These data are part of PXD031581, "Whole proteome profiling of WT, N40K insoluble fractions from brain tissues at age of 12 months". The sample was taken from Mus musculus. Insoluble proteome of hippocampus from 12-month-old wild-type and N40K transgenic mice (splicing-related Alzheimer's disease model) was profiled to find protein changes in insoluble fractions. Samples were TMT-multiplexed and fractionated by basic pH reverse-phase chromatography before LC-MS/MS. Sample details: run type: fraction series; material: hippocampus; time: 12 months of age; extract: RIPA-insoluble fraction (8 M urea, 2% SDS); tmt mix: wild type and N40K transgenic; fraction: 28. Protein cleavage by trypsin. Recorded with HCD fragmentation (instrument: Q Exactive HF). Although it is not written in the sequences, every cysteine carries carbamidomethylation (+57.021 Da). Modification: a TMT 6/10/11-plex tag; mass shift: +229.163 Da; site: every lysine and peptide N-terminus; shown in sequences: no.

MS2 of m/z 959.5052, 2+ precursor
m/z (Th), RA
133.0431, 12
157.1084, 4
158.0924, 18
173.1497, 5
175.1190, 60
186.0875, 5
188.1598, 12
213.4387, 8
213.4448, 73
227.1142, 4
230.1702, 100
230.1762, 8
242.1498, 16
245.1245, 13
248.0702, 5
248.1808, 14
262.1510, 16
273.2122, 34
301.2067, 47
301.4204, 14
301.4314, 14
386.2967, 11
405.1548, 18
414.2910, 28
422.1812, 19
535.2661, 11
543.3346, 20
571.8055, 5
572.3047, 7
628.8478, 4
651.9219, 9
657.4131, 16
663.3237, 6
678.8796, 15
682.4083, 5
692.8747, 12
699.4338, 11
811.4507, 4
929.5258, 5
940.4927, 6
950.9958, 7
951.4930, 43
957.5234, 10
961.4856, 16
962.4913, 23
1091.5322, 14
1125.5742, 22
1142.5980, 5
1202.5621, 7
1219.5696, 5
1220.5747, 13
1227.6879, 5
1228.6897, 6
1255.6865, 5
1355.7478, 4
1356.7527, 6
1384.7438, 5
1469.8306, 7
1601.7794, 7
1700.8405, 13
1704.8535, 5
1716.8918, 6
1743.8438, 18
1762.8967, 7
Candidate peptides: {"AIEREEGQLQLCSR": "almost certain"}
Modified residues: only the fixed ones
Calculated mass: 1916.9941 Da
Matched intensity: 59%
From protein: Glutamate receptor ionotropic, NMDA 1 (Grin1, P35438)
Protein positions: 921-934
Precursor neutral mass: 1916.996 Da
Order taken from the database: G7-Q8
Annotated peaks: 133.0431: immonium C(cam); 157.1084: y1-H2O; 158.0924: y1-NH3; 175.1190: y1; 186.0875: internal GQ; 230.1702: whole tag; 242.1498: internal QL; 245.1245: y2-NH3; 248.0702: internal CS; 262.1510: y2; 273.2122: a1; 301.2067: b1; 386.2967: a2; 405.1548: y3-NH3; 414.2910: b2; 422.1812: y3; 535.2661: y4; 543.3346: b3; 571.8055: b8^2+; 663.3237: y5; 682.4083: b4-NH3; 699.4338: b4; 811.4507: b5-NH3; 929.5258: a6; 940.4927: b6-NH3; 950.9958: p-NH3^2+; 957.5234: b6; 961.4856: y8; 1125.5742: b8-NH3; 1142.5980: b8; 1219.5696: y10; 1227.6879: a9; 1228.6897: a9 isotope; 1255.6865: b9